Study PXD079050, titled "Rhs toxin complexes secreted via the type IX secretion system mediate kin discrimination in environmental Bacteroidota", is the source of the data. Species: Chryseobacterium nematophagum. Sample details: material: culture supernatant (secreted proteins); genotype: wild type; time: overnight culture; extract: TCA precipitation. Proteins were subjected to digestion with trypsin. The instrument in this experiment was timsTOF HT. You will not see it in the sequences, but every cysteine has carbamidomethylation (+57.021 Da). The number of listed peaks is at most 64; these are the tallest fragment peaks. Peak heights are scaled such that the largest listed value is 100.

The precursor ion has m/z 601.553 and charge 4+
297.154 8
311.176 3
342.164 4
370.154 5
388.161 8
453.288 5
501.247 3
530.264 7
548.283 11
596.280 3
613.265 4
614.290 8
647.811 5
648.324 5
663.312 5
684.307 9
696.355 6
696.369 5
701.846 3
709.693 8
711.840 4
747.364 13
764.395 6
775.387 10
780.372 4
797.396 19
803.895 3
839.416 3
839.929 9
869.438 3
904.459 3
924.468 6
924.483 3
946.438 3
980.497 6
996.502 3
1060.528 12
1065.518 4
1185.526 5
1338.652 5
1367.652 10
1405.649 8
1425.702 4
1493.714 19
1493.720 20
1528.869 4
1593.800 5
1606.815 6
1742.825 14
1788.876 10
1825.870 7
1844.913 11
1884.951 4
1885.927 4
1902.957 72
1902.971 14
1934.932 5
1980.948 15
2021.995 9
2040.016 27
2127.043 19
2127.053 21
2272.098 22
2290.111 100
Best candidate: IYSHPQALAQSFHFLDTHYK (very high)
PTMs: none
Formula: C113H159N29O30
Calculated mass: 2402.1808 Da
Bond coverage: 12 of 19
Precursor neutral mass: 2402.183 Da
Stretches of unproven order: P5-Q6, S11-F12, H13-L15, T17-K20
Peak assignments:
PQA internal: 297.154
YSH-H2O internal: 370.154
YSH internal: 388.161
b4: 501.247
y4: 548.283
y10^2: 647.811
y5: 663.312
y18^3: 709.693
y11^2: 711.840
y12^2: 747.364
b7-NH3: 780.372
b7: 797.396
y14^2: 839.416
y8: 1060.528
y11-NH3: 1405.649
y12: 1493.720
y13: 1606.815
y15-NH3: 1788.876
y16-H2O: 1884.951
y16-NH3: 1885.927
y16: 1902.957
y17-H2O: 2021.995
y17: 2040.016
y18: 2127.043
y19-H2O: 2272.098
y19: 2290.111